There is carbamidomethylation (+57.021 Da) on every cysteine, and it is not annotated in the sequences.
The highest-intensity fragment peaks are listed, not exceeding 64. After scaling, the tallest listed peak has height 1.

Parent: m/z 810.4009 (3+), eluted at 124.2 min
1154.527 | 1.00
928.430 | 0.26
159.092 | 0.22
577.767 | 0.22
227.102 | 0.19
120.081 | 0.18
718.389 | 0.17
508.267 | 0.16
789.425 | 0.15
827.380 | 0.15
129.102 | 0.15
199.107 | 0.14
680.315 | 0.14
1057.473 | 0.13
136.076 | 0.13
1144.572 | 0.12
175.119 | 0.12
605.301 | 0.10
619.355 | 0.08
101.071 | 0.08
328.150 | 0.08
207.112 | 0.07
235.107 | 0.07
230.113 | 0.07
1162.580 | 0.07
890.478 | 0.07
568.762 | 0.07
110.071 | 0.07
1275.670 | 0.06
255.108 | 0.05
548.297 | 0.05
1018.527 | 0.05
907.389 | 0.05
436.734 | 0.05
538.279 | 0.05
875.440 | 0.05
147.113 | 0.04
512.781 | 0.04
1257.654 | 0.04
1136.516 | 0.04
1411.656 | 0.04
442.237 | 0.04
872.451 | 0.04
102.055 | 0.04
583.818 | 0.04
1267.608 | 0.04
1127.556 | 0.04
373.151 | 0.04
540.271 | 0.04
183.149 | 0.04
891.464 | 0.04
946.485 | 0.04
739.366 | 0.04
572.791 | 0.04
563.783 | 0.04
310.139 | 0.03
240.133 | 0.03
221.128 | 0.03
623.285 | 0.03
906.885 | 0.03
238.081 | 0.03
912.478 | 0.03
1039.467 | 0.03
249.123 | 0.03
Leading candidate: KQNAYIATQGSLPETFGDFWR
Confidence: near certain, 99%
Mods: none | Chemical formula: C111H161N29O33 | Error: -0.1 ppm | Matched intensity: 84% | Precursor neutral mass: 2428.181 Da | Residues the ladder does not order: K1-A4, F19-W20
Assignments:
1154.527 | 1.00 "y9"
928.430 | 0.26 "y7"
159.092 | 0.22 "immonium W"
577.767 | 0.22 "y9++"
227.102 | 0.19 "int PE"
120.081 | 0.18 "b2-H2O++"
718.389 | 0.17 "b6"
508.267 | 0.16 "y3"
789.425 | 0.15 "b7"
827.380 | 0.15 "y6"
129.102 | 0.15 "?"
199.107 | 0.14 "int PE-CO"
680.315 | 0.14 "y5"
1057.473 | 0.13 "y8"
136.076 | 0.13 "immonium Y"
1144.572 | 0.12 "b11-H2O"
175.119 | 0.12 "y1"
605.301 | 0.10 "b5"
619.355 | 0.08 "?"
101.071 | 0.08 "immonium Q"
328.150 | 0.08 "int PET"
207.112 | 0.07 "int AY-CO"
235.107 | 0.07 "int AY"
230.113 | 0.07 "int TQ"
1162.580 | 0.07 "b11"
890.478 | 0.07 "b8"
568.762 | 0.07 "y9-H2O++"
110.071 | 0.07 "?"
1275.670 | 0.06 "b12"
255.108 | 0.05 "?"
548.297 | 0.05 "?"
1018.527 | 0.05 "b9"
907.389 | 0.05 "?"
436.734 | 0.05 "b8-H2O++"
538.279 | 0.05 "b10++"
875.440 | 0.05 "b16++"
147.113 | 0.04 "?"
512.781 | 0.04 "?"
1257.654 | 0.04 "b12-H2O"
1136.516 | 0.04 "y9-H2O"
1411.656 | 0.04 "y12"
442.237 | 0.04 "b4"
872.451 | 0.04 "b8-H2O"
102.055 | 0.04 "immonium E"
583.818 | 0.04 "?"
1267.608 | 0.04 "y10"
1127.556 | 0.04 "?"
373.151 | 0.04 "?"
540.271 | 0.04 "?"
183.149 | 0.04 "?"
891.464 | 0.04 "?"
946.485 | 0.04 "?"
739.366 | 0.04 "?"
572.791 | 0.04 "b11-H2O++"
563.783 | 0.04 "?"
310.139 | 0.03 "int PET-H2O"
240.133 | 0.03 "b2-NH3"
221.128 | 0.03 "int TF-CO"
623.285 | 0.03 "y4"
906.885 | 0.03 "?"
238.081 | 0.03 "?"
912.478 | 0.03 "?"
1039.467 | 0.03 "y8-H2O"
249.123 | 0.03 "int TF"

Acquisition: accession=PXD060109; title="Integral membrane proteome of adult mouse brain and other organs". Biological source: Mus musculus. The digest was prepared with trypsin.